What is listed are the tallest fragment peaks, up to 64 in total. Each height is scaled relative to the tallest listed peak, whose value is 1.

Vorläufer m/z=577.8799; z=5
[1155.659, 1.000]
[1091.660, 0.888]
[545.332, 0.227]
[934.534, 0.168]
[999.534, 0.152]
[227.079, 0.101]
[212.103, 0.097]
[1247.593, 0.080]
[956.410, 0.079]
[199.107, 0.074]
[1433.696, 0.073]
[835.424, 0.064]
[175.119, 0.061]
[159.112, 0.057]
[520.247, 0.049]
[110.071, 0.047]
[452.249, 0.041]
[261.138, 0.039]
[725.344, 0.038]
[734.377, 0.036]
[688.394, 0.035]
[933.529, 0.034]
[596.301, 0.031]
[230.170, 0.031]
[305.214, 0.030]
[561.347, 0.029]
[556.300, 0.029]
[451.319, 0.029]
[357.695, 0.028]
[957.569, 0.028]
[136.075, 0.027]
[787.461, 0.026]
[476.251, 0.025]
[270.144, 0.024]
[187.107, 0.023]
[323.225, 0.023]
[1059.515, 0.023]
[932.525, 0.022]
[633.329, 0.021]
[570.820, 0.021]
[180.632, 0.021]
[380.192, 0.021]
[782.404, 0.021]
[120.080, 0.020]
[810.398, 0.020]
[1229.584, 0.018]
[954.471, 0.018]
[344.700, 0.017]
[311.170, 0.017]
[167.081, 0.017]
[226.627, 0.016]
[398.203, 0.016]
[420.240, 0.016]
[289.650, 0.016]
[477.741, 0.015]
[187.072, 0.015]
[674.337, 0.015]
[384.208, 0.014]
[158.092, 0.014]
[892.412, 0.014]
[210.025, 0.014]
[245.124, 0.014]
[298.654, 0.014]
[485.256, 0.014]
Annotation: y1 (175.12) | y6 (520.25) | y7 (633.33) | y8 (734.38) | y9 (835.42) | y11 (1059.52) | y13 (1247.59) | y15 (1433.70) | y17++ (810.40) | b1 (452.25) | b3 (596.30) | b4 (725.34) | b6 (956.41) | y1-NH3 (158.09) | y2-NH3 (245.12) | y10-H2O (954.47) | y10-H2O++ (477.74) | y13-H2O (1229.58) | b6-CH4SO (892.41) | immonium H (110.07) | tag ion (305.21)
Sequence: [+304.2071]-M[+15.9949]SGEC[+57.0215]APNVSVSVSTSHTTISGGGSR (confidence 99%)
Mods: a TMTpro tag on the N-terminus, oxidation on M1 and carbamidomethylation on C5
Formula: C109[13C]7H194N34[15N]2O45S2
Intensity explained: 18%
Cleavages seen: 13 of 25
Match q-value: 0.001
Protein's organism: Homo sapiens
Neutral mass: 2884.363 Da
Order not shown by the fragments: S2-G3, C5-A6, P7-V9, S10-V11, S12-V13, S14-T15, S16-H17, S21-S25

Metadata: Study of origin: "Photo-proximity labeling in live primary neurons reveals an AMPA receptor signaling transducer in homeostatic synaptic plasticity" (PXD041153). Derived from Rattus norvegicus. Photo-proximity labeling with antibody-conjugated flavin photocatalysts was used in live primary rat neurons to biotinylate and recover proteins near the GluA1 subunit of AMPA receptors. Enriched proteins were quantified by TMT multiplexed proteomics to find interactors, leading to a calcium sensor involved in homeostatic plasticity. Experimental condition: material: primary neurons. The digest was prepared with trypsin. Spectra were acquired on Orbitrap Exploris 480. Fragments with a clear isotope pattern were recalculated as singly charged ions.